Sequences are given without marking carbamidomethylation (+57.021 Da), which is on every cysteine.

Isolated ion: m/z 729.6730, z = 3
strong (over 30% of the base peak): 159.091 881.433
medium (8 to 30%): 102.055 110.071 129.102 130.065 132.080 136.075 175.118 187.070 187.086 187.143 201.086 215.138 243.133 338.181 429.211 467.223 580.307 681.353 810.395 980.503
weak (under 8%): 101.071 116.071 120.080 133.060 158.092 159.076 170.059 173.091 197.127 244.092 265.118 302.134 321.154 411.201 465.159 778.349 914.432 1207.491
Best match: ELWWYGEDQVAETLEYR
Confidence: high, 99%
Modified residues: none
Chemical formula: C101H139N23O32
Mass error: +0.7 ppm
Matched intensity: 82%
Backbone bonds with an ion: 11 of 16
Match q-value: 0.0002
Protein match: BMA-WAH-1 (bma-wah-1, A0A0K0JQ16)
Protein positions: 280-296
Taxon: Brugia malayi
Observed mass: 2185.997 Da
Order taken from the database: E1-L2, W4-Y5, G6-Q9
Fragment annotation: 101.071 imm. Q, 102.055 a1, 136.075 imm. Y, 158.092 y1-NH3, 159.076 internal GE-CO, 159.091 imm. W, 173.091 internal AE-CO, 175.118 y1, 187.070 internal GE, 201.086 internal AE, 215.138 a2, 243.133 b2, 244.092 internal DQ, 302.134 internal AET, 321.154 y2-NH3, 338.181 y2, 411.201 b3-H2O, 429.211 b3, 465.159 internal YGED, 467.223 y3, 580.307 y4, 681.353 y5, 778.349 b5, 810.395 y6, 881.433 y7, 980.503 y8, 1207.491 b9

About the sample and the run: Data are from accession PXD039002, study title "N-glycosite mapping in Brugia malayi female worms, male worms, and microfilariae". Sample origin: Brugia malayi. Sample details: material: whole worms; time: adult male; treatment: PNGase F deglycosylation in 18O water; extract: total tryptic peptides (no enrichment). Cleavage enzyme: trypsin. Which instrument? Q Exactive.